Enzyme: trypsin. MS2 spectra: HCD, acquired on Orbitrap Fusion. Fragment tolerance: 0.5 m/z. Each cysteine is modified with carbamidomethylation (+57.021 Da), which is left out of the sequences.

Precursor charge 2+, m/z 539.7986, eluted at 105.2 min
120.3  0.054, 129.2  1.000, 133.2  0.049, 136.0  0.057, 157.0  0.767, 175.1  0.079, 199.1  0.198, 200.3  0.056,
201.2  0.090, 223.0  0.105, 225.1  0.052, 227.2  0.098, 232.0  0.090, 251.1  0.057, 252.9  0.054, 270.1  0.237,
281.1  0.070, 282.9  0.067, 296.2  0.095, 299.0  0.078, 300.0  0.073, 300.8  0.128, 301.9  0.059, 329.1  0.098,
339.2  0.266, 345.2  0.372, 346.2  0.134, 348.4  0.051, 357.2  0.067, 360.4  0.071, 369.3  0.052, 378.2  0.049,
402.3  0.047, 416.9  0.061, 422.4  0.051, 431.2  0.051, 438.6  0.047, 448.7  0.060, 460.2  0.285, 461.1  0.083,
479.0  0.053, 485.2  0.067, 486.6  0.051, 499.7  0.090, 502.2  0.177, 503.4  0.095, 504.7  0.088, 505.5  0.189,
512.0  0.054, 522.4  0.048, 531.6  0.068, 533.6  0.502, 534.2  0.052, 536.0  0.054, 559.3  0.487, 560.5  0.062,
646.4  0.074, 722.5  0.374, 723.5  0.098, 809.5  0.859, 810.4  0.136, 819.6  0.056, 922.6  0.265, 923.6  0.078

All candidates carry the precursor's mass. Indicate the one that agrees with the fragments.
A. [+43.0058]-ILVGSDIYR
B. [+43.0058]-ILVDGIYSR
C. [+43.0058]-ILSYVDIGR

Answer: C

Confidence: 90%
Assignments: {"a(1)": 129.2, "imm(Y)": 136.0, "b(1)": 157.0, "y(1)": 175.1, "y(2)": 232.0, "b(2)": 270.1, "a(3)": 329.1, "b(3)-H2O": 339.2, "y(3)": 345.2, "b(3)": 357.2, "y(4)": 460.2, "y(4) iso1": 461.1, "b(4)-H2O": 502.2, "y(5)": 559.3, "y(5) iso1": 560.5, "y(6)": 722.5, "y(6) iso1": 723.5, "y(7)": 809.5, "y(7) iso1": 810.4, "y(8)": 922.6, "y(8) iso1": 923.6}